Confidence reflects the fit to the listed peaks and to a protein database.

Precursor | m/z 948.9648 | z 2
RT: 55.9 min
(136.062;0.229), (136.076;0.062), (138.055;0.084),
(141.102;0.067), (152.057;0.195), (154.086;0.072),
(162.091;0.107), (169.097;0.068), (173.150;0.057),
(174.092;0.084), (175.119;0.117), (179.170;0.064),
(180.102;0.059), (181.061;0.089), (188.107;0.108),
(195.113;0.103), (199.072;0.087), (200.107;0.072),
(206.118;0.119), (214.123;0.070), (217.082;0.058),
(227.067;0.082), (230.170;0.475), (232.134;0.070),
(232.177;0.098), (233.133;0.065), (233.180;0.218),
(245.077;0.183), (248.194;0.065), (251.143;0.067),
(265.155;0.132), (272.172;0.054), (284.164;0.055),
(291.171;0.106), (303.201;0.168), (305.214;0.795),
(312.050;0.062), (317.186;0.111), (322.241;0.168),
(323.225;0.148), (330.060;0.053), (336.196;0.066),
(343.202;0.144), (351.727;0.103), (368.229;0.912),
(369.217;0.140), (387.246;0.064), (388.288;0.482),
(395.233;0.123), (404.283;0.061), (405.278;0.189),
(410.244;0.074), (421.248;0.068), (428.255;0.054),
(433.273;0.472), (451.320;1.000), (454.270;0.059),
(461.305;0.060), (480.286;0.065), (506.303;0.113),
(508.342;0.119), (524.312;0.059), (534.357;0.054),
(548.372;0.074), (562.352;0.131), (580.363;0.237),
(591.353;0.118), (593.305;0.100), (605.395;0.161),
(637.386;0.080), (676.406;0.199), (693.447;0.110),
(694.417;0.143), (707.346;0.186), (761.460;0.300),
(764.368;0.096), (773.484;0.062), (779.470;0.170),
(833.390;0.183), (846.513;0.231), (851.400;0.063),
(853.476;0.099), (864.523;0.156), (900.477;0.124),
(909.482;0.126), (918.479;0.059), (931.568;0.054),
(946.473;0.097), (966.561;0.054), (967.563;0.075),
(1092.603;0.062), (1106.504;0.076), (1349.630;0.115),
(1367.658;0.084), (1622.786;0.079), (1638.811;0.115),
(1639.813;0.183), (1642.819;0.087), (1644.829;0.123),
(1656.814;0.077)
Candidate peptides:
* (tmtpro)-QC(cam)NGS(ph)LC(cam)LEK(tmtpro) [99%]
Modified residues: a TMTpro tag on the N-terminus, carbamidomethylation on C2, phosphorylation on S5, carbamidomethylation on C7 and a TMTpro tag on K10
Calculated mass: 1895.9132 Da
Share of listed intensity explained: 28%
Backbone bonds with an ion: 9 of 9
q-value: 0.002
Source protein: BCL11 transcription factor A (Bcl11a, Q9QYE3)
Position in protein: 70-79
Species: Mus musculus
Residues the ladder does not order: none
Fragment annotation: y1 (451.320), y2 (580.363), y3 (693.447), y4 (853.476), y5 (966.561), b1 (433.273), b2 (593.305), b3 (707.346), b4 (764.368), y2-H2O (562.352), y7-H3PO4 (1092.603), b5-H3PO4 (833.390), b6-H3PO4 (946.473), b7-H3PO4 (1106.504), a1 (405.278), cleaved tag (305.214)

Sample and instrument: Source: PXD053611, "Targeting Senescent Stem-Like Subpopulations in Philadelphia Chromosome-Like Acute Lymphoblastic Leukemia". Taxonomy: Mus musculus. Sample details: run type: fraction series; material: leukemia cells from xenograft; health: CRLF2-rearranged Ph-like B-cell acute lymphoblastic leukemia; treatment: ruxolitinib in vivo; extract: TiO2 phosphopeptide enrichment; mixed channels: ruxolitinib 0, 3, 7, 28, 56 days in two xenograft models; fraction: 7. Proteolysis: trypsin. Setup: Q Exactive HF, HCD.